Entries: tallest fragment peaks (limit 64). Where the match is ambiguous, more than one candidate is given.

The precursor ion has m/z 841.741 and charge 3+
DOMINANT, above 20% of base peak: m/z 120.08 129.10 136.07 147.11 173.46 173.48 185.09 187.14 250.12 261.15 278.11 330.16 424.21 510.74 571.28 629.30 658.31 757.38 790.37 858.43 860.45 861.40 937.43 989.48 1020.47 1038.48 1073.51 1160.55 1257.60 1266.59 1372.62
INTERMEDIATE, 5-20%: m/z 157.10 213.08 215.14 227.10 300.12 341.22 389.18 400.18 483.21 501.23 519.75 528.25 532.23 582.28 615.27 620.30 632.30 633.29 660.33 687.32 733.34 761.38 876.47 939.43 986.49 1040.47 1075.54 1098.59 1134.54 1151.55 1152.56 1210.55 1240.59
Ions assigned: F immonium = 120.08, y1-H2O = 129.10, Y immonium = 136.07, y1 = 147.11, internal PS-CO = 157.10, internal PS = 185.09, internal TI-CO = 187.14, internal DP = 213.08, internal TI = 215.14, internal PE = 227.10, a2 = 250.12, y2 = 261.15, b2 = 278.11, internal DPS = 300.12, internal TID = 330.16, b3-NH3 = 389.18, internal PSSQ = 400.18, y3 = 424.21, internal PSSQT = 501.23, b9-H2O^2+ = 510.74, b9^2+ = 519.75, y9-H2O^2+ = 528.25, internal PETGF = 532.23, y4 = 571.28, b5-NH3 = 615.27, y11-H2O^2+ = 620.30, y11^2+ = 629.30, b5 = 632.30, y5 = 658.31, b6 = 733.34, y6 = 757.38, b7 = 790.37, y7 = 858.43, b8 = 937.43, y8 = 986.49, b9-H2O = 1020.47, b9 = 1038.48, y9 = 1073.51, b10-NH3 = 1134.54, b10 = 1151.55, y10 = 1160.55, y11 = 1257.60, b11 = 1266.59, y12 = 1372.62
Candidate: NYKPETGFTIDPSSQTVSFYNK
Estimated probability: 99%
Formula: C114H167N27O38 | Theoretical neutral mass: 2522.1965 Da | Backbone bonds with an ion: 18 of 21 | Order not shown by the fragments: N1-Y2, K3-E5

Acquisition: Sample: Labeo rohita. Sample conditions: material: intestine tissue; treatment: vehicle (PBS injection); time: 48 hours post infection. The protein sample was treated with trypsin for digestion. Mass spectrometer Orbitrap Fusion, fragmentation HCD.